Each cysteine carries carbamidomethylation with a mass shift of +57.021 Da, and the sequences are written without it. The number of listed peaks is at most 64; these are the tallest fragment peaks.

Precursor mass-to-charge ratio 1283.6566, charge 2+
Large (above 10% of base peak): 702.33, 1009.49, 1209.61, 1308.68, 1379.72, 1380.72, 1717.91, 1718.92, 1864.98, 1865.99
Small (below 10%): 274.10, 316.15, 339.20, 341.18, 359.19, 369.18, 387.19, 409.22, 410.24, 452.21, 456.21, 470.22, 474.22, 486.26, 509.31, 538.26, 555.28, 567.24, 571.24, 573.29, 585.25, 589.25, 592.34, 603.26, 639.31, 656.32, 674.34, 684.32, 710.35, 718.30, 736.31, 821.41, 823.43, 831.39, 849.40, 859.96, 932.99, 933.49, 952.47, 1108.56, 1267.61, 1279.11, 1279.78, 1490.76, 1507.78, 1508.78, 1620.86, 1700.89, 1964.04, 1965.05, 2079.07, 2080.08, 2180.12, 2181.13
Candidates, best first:
1. ESGITDVFPLQAVTVGEIATEYAR - 99%
PTMs: none
Formula: C114H180N28O39
Mass error: +0.9 ppm
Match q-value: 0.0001
Protein: Methionine synthase (metH, Q55786)
Protein positions: 1056-1079
Organism: Synechocystis sp.
Neutral mass: 2565.299 Da
Identified fragments:
1718.92  y16 isotope
1717.91  y16
1865.99  y17 isotope
1009.49  y9
1209.61  y11
1864.98  y17
1380.72  y13 isotope
1379.72  y13
1308.68  y12
702.33  b7
1508.78  y14 isotope
684.32  b7-H2O
1507.78  y14
849.40  b8
710.35  y6
585.25  b6-H2O
1108.56  y10
603.26  b6
823.43  y7
369.18  b4-H2O
933.49  y17^2 isotope
831.39  b8-H2O
359.19  a4
674.34  a7
339.20  internal PLQ
410.24  internal PLQA
2080.08  y19 isotope
509.31  internal PLQAV
470.22  b5-H2O
1965.05  y18 isotope
639.31  y5
932.99  y17^2
2181.13  y20 isotope
387.19  b4
409.22  y3
1620.86  y15
316.15  internal TDV
274.10  b3
1700.89  y16-NH3
821.41  a8
2079.07  y19
2180.12  y20
952.47  y8
538.26  y4
1964.04  y18
1490.76  y14-NH3

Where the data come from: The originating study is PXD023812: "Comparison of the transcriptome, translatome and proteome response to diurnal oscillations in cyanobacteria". The origin of the sample is Synechocystis sp. PCC 6803 substr. GT-I. The sample: strain: PCC 6803 substrain GT-I; material: cells; medium: BG-11; setting: turbidostat photobioreactor, artificial day-night light regime, 7% CO2. Digest: trypsin. Acquisition: HCD on Q Exactive HF.